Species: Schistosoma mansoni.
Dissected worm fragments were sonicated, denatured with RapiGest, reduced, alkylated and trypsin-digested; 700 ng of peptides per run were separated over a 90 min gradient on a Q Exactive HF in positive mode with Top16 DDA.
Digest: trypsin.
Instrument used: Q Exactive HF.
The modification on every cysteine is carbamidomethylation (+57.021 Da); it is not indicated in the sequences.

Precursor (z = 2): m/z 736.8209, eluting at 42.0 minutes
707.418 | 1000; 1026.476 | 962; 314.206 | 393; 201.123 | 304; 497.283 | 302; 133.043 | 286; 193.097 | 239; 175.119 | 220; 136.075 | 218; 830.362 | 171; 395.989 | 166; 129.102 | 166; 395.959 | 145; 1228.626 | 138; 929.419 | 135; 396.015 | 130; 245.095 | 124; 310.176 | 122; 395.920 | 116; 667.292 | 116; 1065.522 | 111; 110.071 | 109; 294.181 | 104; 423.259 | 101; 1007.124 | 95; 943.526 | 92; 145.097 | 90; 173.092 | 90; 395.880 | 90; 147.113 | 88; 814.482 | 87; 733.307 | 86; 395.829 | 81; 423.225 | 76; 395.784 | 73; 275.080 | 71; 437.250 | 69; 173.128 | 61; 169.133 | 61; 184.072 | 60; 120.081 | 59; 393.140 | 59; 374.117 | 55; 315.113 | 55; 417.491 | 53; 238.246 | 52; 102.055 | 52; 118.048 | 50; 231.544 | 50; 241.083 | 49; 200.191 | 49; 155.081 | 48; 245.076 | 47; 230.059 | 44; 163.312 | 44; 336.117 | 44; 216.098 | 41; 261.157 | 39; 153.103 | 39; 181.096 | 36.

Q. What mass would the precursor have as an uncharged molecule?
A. In daltons, 1471.627, from (m/z − 1.00728) × 2.

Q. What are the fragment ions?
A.
| m/z | ion |
|---|---|
| 147.113 | y1 +K |
| 294.181 | y2 +F |
| 423.225 | y3 +E |
| 667.292 | y5 +DE |
| 830.362 | y6 +Y |
| 929.419 | y7 +V |
| 1026.476 | y8 +P |
| 173.092 | b2 +AT |
| 129.102 | y1-H2O |
| 155.081 | b2-H2O |
| 315.113 | b3-H2O |
| 145.097 | a2 |
| 374.117 | int(DEE) |
| 733.307 | int(PVYDEE) |
| 102.055 | imm E |
| 120.081 | imm F |
| 133.043 | imm C(cam) |
| 136.075 | imm Y |

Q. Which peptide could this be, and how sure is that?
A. ATCNPVYDEEFK (99%)

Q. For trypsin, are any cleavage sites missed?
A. The peptide contains none.

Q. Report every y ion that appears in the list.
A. y1, y2, y3, y5, y6, y7 and y8.